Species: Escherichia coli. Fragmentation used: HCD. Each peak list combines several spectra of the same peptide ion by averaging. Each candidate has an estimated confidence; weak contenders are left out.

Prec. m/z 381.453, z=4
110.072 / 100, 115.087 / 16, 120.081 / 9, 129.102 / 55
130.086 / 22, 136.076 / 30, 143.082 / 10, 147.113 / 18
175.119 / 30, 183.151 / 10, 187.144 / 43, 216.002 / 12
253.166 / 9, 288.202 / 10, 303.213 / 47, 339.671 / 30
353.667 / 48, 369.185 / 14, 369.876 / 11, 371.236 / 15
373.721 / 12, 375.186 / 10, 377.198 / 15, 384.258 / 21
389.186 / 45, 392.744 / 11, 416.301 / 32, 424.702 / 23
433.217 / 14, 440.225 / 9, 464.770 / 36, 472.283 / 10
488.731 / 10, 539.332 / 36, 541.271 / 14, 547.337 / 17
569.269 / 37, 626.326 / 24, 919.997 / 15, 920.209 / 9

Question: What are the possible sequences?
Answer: {"PRDAEHAAQMLRK": 0.99}

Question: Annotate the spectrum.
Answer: {"y1": 147.113, "y2": 303.213, "y3": 416.301, "y4": 547.337, "y6++": 373.721, "b3": 369.185, "b4": 440.225, "b5": 569.269, "b6++": 353.667, "b7++": 389.186, "b8++": 424.702, "b9++": 488.731, "y1-H2O": 129.102, "y1-NH3": 130.086, "y11-H2O++": 626.326, "a5": 541.271, "parent-NH3++++": 377.198, "int(AA-CO)": 115.087, "int(AA)": 143.082, "H immonium": 110.072}

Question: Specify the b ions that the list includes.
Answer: b3, b4, b5, b6, b7, b8 and b9.